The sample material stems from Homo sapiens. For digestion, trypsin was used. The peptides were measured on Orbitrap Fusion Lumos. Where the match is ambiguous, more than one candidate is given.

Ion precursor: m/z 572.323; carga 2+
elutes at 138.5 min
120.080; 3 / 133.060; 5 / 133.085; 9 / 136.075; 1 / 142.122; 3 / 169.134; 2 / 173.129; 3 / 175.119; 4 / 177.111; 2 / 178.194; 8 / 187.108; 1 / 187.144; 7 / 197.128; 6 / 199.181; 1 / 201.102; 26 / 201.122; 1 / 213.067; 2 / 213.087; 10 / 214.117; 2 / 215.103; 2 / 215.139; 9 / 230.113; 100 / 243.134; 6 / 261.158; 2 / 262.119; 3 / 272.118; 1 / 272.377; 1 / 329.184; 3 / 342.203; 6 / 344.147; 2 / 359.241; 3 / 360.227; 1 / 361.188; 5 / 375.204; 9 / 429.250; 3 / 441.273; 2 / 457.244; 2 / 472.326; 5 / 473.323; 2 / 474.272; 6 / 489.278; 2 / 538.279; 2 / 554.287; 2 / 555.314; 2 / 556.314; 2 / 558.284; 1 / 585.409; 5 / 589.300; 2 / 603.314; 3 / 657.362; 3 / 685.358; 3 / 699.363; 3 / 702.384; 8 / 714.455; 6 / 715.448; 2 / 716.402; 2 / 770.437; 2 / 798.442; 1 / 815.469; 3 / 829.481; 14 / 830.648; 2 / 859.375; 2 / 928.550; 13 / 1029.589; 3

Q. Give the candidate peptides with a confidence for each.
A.
1. IEVVNFLVPN, probability 0.99

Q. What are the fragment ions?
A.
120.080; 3 [imm(F)] / 133.060; 5 [y1] / 133.085; 9 [none] / 136.075; 1 [none] / 142.122; 3 [none] / 169.134; 2 [int(VP-CO)] / 173.129; 3 [none] / 175.119; 4 [none] / 177.111; 2 [none] / 178.194; 8 [none] / 187.108; 1 [none] / 187.144; 7 [none] / 197.128; 6 [int(VP)] / 199.181; 1 [none] / 201.102; 26 [none] / 201.122; 1 [none] / 213.067; 2 [none] / 213.087; 10 [y2-NH3] / 214.117; 2 [none] / 215.103; 2 [none] / 215.139; 9 [a2] / 230.113; 100 [y2] / 243.134; 6 [b2] / 261.158; 2 [int(FL)] / 262.119; 3 [int(NF)] / 272.118; 1 [none] / 272.377; 1 [none] / 329.184; 3 [y3] / 342.203; 6 [b3] / 344.147; 2 [none] / 359.241; 3 [none] / 360.227; 1 [int(FLV)] / 361.188; 5 [int(VNF)] / 375.204; 9 [int(NFL)] / 429.250; 3 [none] / 441.273; 2 [b4] / 457.244; 2 [none] / 472.326; 5 [none] / 473.323; 2 [none] / 474.272; 6 [int(VNFL)] / 489.278; 2 [none] / 538.279; 2 [none] / 554.287; 2 [none] / 555.314; 2 [b5] / 556.314; 2 [none] / 558.284; 1 [none] / 585.409; 5 [none] / 589.300; 2 [none] / 603.314; 3 [none] / 657.362; 3 [none] / 685.358; 3 [b6-NH3] / 699.363; 3 [none] / 702.384; 8 [b6] / 714.455; 6 [none] / 715.448; 2 [none] / 716.402; 2 [none] / 770.437; 2 [none] / 798.442; 1 [b7-NH3] / 815.469; 3 [b7] / 829.481; 14 [none] / 830.648; 2 [none] / 859.375; 2 [none] / 928.550; 13 [none] / 1029.589; 3 [none]

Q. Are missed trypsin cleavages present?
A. Missed cleavages: none.

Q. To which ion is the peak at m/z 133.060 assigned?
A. m/z 133.060 represents y1, namely the last residue (N), charge 1+.